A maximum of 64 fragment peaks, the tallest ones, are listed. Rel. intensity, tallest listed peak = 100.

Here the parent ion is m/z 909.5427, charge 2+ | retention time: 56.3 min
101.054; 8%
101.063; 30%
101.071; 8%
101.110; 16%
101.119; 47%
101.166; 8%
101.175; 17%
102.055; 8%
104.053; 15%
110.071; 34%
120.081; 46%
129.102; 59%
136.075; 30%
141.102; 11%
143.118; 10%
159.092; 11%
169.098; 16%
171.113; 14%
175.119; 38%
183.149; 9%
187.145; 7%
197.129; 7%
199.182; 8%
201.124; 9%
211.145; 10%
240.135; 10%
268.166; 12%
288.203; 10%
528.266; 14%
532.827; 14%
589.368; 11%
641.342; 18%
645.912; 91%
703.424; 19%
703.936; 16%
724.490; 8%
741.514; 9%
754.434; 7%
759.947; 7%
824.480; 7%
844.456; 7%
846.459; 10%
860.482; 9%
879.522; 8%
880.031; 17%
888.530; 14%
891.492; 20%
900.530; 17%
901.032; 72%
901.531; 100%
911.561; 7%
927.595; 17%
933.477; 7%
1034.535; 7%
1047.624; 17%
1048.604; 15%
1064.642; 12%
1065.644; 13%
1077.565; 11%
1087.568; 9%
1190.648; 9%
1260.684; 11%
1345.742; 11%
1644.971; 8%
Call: VAIEDLLHWLIARIR - secure
Modifications: none
Bond coverage: 10 of 14
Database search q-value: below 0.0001
From protein: glycine--tRNA ligase (Amuc_1774, B2UMN6)
Location: 511-525
Species: Akkermansia muciniphila
Neutral mass: 1817.071 Da
Stretches of unproven order: V1-A2, I3-E4, I11-R13
Annotation: immonium E = 102.06 | immonium H = 110.07 | a2+ = 143.12 | immonium W = 159.09 | b2+ = 171.11 | y1+ = 175.12 | y2+ = 288.20 | b5+ = 528.27 | y8++ = 532.83 | y9++ = 589.37 | b6+ = 641.34 | y10++ = 645.91 | y11++ = 703.42 | y6-NH3+ = 724.49 | y6+ = 741.51 | b7+ = 754.43 | y13++ = 824.48 | b8+ = 891.49 | precursor-H2O++ = 900.53 | precursor-NH3++ = 901.03 | precursor-NH3++ 13C = 901.53 | y7+ = 927.60 | y8-NH3+ = 1047.62 | y8+ = 1064.64 | y8+ 13C = 1065.64 | b9+ = 1077.57 | b10+ = 1190.65

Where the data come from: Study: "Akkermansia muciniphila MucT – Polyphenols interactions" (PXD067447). organism=Akkermansia muciniphila ATCC BAA-835. Proteins were cut into peptides with trypsin. The peptide ions were fragmented by HCD; the mass spectrometer was Orbitrap Exploris 480.